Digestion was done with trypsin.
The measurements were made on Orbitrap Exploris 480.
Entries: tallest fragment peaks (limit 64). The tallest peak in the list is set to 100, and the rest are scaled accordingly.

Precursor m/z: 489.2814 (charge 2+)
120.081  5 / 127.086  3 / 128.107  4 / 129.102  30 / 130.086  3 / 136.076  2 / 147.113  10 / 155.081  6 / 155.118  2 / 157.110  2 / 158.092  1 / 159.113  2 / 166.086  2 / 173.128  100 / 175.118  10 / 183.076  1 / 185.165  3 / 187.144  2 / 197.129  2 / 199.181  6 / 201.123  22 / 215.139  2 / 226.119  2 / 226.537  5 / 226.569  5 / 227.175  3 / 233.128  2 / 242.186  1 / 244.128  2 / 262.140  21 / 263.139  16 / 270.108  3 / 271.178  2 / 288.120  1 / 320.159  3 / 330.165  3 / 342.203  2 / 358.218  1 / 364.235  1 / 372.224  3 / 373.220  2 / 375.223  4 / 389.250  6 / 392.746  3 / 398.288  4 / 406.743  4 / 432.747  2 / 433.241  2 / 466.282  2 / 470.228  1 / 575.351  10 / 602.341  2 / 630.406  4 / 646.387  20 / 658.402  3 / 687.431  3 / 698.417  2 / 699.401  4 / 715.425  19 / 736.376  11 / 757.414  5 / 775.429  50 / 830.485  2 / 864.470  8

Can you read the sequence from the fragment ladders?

Given a precursor m/z of 489.2814 and a charge of 2+, the neutral mass equals 976.548 Da.

Here is the y series, read from the C-terminus and starting from water plus a proton (19.018):
y1 166.086: +147.068 = F
y2 263.139: +97.053 = P
y3 320.159: +57.020 = G
y? 736.376: +416.217 = an unassigned stretch
y? 864.470: +128.094 = K
Step from the last y ion to MH+: 113.09 = L/I

b series, reading in from the N-terminus, initial value a proton (1.007):
b2 242.186: +241.179 = perhaps K + L/I (order unknown)
b3 398.288: +156.102 = R
b5 658.402: +260.114 = perhaps L/I + M(+15.99), or P + Y (order unknown)
b6 715.425: +57.023 = G
Step from the last b ion to MH+ less water: 244.12 = perhaps F + P, or L/I + M (order unknown)

Sequence with mass gaps: LKR[gap 260.114]GPF. Mass does not tell L from I, so L stands for either.

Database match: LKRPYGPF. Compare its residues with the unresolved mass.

The gap of 260.114 is PY, calculated 260.116.
Calculated mass 976.549 Da; observed 976.548 Da.

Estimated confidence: 0.98
Interpreted peaks: 166.086 (y1), 263.139 (y2), 320.159 (y3), 736.376 (y6), 864.470 (y7), 432.747 (y7^2), 242.186 (b2), 398.288 (b3), 658.402 (b5), 715.425 (b6), 358.218 (b6^2), 406.743 (b7^2), 630.406 (a5), 687.431 (a6), 120.081 (imm F), 136.076 (imm Y)